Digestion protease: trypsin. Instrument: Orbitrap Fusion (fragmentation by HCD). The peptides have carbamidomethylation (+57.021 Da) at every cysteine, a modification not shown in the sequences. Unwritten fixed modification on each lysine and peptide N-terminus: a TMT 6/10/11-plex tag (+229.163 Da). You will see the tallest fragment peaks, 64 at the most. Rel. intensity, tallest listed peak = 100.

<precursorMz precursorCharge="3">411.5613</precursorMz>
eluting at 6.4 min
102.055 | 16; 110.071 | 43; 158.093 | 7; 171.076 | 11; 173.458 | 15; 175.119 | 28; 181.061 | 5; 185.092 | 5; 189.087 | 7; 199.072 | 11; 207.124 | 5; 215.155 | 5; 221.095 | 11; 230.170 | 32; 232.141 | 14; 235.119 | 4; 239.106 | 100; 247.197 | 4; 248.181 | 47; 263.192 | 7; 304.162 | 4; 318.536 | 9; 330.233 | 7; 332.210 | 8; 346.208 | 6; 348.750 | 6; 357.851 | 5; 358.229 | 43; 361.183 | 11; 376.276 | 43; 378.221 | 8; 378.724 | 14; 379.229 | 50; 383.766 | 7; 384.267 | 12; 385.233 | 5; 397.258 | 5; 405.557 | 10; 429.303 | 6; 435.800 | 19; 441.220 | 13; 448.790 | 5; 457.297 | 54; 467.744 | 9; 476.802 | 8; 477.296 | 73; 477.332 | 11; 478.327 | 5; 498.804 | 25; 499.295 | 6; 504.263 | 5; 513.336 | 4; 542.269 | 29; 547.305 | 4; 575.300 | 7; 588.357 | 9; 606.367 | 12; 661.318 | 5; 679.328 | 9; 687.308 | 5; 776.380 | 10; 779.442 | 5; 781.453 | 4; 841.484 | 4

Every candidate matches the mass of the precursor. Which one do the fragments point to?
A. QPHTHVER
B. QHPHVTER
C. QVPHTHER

Best fit: C

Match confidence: 0.99
Labelled peaks: immonium E = 102.055; immonium H = 110.071; y1-NH3 = 158.093; y1 = 175.119; intact tag = 230.170; y2 = 304.162; a1 = 330.233; b4(2+) = 346.208; b1 = 358.229; prec-H2O(3+) = 405.557; a2 = 429.303; y3 = 441.220; b2 = 457.297; y4 = 542.269; y5-H2O = 661.318; y5 = 679.328; y6 = 776.380